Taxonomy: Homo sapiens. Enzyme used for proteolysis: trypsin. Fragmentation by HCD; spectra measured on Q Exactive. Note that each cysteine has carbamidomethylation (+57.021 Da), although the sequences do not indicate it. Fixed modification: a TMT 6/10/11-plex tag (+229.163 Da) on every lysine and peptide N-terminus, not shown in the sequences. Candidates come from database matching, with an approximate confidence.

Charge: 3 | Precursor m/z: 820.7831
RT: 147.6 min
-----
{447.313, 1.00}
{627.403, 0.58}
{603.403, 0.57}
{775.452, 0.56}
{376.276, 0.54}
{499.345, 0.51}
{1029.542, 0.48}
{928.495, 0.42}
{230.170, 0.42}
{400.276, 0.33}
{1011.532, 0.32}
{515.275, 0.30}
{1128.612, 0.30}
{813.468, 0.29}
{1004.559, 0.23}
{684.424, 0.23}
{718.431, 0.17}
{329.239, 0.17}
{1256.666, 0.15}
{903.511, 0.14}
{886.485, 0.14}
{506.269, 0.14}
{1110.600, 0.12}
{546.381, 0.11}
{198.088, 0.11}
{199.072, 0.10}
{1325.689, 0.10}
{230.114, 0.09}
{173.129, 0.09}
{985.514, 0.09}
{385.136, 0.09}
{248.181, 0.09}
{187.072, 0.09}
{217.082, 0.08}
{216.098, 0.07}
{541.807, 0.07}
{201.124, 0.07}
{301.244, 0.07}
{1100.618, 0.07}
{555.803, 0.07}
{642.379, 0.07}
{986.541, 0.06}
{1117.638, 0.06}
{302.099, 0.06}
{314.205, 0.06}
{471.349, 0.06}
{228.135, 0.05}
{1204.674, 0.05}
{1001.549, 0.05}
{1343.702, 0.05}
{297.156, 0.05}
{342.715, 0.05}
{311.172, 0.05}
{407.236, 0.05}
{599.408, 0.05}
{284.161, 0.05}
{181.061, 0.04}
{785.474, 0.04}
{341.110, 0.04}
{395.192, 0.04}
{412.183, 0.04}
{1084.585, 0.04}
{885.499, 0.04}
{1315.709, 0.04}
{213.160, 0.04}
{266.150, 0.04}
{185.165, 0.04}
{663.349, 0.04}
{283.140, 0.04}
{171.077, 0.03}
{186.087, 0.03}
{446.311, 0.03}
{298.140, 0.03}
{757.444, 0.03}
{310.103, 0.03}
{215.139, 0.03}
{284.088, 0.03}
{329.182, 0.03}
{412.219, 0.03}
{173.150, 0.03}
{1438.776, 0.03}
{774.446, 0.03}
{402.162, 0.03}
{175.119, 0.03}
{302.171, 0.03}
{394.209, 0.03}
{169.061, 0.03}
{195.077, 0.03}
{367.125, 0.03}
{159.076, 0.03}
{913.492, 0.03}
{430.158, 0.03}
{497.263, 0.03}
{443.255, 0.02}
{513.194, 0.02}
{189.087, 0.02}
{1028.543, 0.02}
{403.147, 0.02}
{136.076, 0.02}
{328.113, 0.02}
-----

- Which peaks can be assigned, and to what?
  376.28: y1 +K | 447.31: y2 +A | 546.38: y3 +V | 603.40: y4 +G | 718.43: y5 +D | 775.45: y6 +G | 903.51: y7 +Q | 1004.56: y8 +T | 1117.64: y9 +L | 1204.67: y10 +S | 329.24: b1 +V | 400.28: b2 +A | 499.35: b3 +V | 627.40: b4 +Q | 684.42: b5 +G | 813.47: b6 +E | 928.50: b7 +D | 1029.54: b8 +T | 1128.61: b9 +V | 1256.67: b10 +Q | 1343.70: b11 +S | 757.44: y6-H2O | 885.50: y7-H2O | 886.49: y7-NH3 | 443.26: y7-H2O++ | 986.54: y8-H2O | 1100.62: y9-NH3 | 1315.71: y11-NH3 | 1011.53: b8-H2O | 1110.60: b9-H2O | 1325.69: b11-H2O | 1438.78: b12-H2O | 301.24: a1 | 471.35: a3 | 599.41: a4 | 785.47: a6 | 1001.55: a8 | 159.08: internal GE-CO | 169.06: internal GE-H2O | 173.13: internal TV-CO | 186.09: internal QG | 187.07: internal GE | 189.09: internal DT-CO | 198.09: internal QS-H2O | 199.07: internal DT-H2O | 201.12: internal TV | 215.14: internal LT | 216.10: internal QS | 217.08: internal DT | 228.14: internal VQ | 230.11: internal TQ | 284.09: internal GED-H2O | 284.16: internal SLT-H2O | 302.10: internal GED | 302.17: internal SLT | 311.17: internal TVQ-H2O | 329.18: internal TVQ | 402.16: internal TQGD | 403.15: internal GEDT | 430.16: internal QGED | 230.17: cleaved tag

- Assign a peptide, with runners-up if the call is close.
  VAVQGEDTVQSLTQGDGVAK
Match confidence: near certain
Also possible: none

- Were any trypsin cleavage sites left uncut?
  Count: 0.